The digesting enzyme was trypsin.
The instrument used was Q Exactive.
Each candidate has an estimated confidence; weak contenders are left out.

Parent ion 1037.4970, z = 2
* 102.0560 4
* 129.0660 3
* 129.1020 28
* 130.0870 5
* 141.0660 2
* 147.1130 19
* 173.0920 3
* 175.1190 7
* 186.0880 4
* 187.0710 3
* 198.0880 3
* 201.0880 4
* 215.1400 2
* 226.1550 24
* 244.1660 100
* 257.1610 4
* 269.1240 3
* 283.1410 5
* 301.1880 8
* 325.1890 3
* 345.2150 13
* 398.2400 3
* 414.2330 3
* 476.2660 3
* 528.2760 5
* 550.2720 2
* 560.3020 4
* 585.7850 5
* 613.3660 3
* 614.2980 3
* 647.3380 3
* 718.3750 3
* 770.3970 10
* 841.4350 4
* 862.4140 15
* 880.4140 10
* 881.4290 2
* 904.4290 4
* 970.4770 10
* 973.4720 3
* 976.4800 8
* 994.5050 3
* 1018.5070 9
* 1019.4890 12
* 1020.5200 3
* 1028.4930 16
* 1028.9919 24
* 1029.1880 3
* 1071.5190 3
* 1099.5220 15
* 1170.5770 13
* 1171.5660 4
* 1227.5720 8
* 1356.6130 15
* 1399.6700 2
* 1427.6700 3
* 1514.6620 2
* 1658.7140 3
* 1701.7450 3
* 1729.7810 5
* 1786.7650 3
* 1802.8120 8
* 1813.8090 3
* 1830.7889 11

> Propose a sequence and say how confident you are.
EIERLEAEEAGEASGSATPK [99%]

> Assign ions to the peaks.
244.1660: y2
129.1020: y1-H2O
226.1550: y2-H2O
1028.9919: p-NH3++
147.1130: y1
1028.4930: p-H2O++
1099.5220: b9
1356.6130: b12
1170.5770: b10
345.2150: y3
770.3970: b6
970.4770: b8
1227.5720: b11
1729.7810: b17
130.0870: y1-NH3
585.7850: b10++
528.2760: b4
201.0880: internal-EA
904.4290: y10
841.4350: b7
560.3020: y6
102.0560: a1
1427.6700: b13
187.0710: internal-GE
614.2980: b11++
173.0920: internal-AT
647.3380: y7
718.3750: y8
129.0660: internal-AG
398.2400: y4-H2O
1813.8090: b18-NH3
1399.6700: a13
215.1400: a2

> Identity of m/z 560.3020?
The ion y6 accounts for m/z 560.3020: the last 6 residues (GSATPK), charge 1+.